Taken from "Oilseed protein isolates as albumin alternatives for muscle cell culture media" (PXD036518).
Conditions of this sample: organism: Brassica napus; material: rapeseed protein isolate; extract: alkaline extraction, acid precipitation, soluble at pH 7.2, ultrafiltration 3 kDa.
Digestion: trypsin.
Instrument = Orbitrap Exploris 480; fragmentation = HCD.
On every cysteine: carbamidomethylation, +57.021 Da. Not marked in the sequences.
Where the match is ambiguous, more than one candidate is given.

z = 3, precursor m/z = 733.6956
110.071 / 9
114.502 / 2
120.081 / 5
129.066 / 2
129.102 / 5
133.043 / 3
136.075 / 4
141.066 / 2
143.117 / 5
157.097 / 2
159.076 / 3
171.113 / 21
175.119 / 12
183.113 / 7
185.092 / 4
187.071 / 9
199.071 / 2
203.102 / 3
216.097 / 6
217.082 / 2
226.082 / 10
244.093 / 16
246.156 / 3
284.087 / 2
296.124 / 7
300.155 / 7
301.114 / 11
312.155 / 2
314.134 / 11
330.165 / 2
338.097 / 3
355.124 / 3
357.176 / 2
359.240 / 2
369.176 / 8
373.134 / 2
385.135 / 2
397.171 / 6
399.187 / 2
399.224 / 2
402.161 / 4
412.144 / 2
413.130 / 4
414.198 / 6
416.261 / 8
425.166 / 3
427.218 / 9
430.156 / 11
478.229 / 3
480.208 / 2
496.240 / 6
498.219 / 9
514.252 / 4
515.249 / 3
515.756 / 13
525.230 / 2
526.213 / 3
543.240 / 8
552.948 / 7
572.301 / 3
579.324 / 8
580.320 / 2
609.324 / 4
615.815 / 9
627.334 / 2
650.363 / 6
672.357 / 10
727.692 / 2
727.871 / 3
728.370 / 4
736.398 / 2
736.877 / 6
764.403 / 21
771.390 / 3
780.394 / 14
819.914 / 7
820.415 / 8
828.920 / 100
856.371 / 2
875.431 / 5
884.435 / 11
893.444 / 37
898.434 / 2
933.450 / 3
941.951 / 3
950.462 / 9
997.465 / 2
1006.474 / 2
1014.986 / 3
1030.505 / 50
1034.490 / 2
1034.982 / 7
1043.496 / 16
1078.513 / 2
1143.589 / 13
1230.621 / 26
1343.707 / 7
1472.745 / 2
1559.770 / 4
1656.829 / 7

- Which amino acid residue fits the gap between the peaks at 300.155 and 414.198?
  The peaks are 114.043 apart, matching asparagine (N) with residue mass 114.043.

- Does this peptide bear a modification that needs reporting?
  None to report.

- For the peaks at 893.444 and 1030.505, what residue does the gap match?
  The gap comes to 137.061. The residue that fits is histidine (H), residue mass 137.059.

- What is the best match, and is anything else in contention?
  IGENEPSELSIHENAYGLAR (99%)

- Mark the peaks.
  110.071 is Imm-H | 136.075 is Imm-Y | 143.117 is a2 | 157.097 is internal-PS-CO | 159.076 is internal-GE-CO | 171.113 is b2 | 175.119 is y1 | 185.092 is internal-PS | 187.071 is internal-GE | 199.071 is internal-SE-H2O | 216.097 is internal-EN-CO | 217.082 is internal-SE | 226.082 is internal-EN-H2O | 244.093 is internal-EN | 246.156 is y2 | 296.124 is internal-EPS-H2O | 300.155 is b3 | 301.114 is internal-GEN | 312.155 is internal-SEL-H2O | 314.134 is internal-EPS | 330.165 is internal-SEL | 355.124 is internal-ENE-H2O | 359.240 is y3 | 373.134 is internal-ENE | 397.171 is b4-NH3 | 414.198 is b4 | 416.261 is y4 | 427.218 is internal-PSEL | 430.156 is internal-GENE | 514.252 is internal-PSELS | 515.249 is a5 | 515.756 is y9^2+ | 525.230 is b5-H2O | 526.213 is b5-NH3 | 543.240 is b5 | 572.301 is y10^2+ | 579.324 is y5 | 615.815 is y11^2+ | 627.334 is internal-PSELSI | 650.363 is y6 | 672.357 is y12^2+ | 727.692 is precursor-H2O^3+ | 727.871 is y13-H2O^2+ | 728.370 is y13-NH3^2+ | 736.877 is y13^2+ | 764.403 is y7 | 771.390 is y14-H2O^2+ | 780.394 is y14^2+ | 819.914 is y15-H2O^2+ | 820.415 is y15-H2O^2+ 13C | 828.920 is y15^2+ | 856.371 is b8 | 875.431 is y8-H2O | 884.435 is y16-H2O^2+ | 893.444 is y8 | 941.951 is y17-NH3^2+ | 950.462 is y17^2+ | 1006.474 is y18-NH3^2+ | 1014.986 is y18^2+ | 1030.505 is y9 | 1034.490 is y19-H2O^2+ | 1034.982 is y19-NH3^2+ | 1043.496 is y19^2+ | 1143.589 is y10 | 1230.621 is y11 | 1343.707 is y12 | 1472.745 is y13 | 1559.770 is y14 | 1656.829 is y15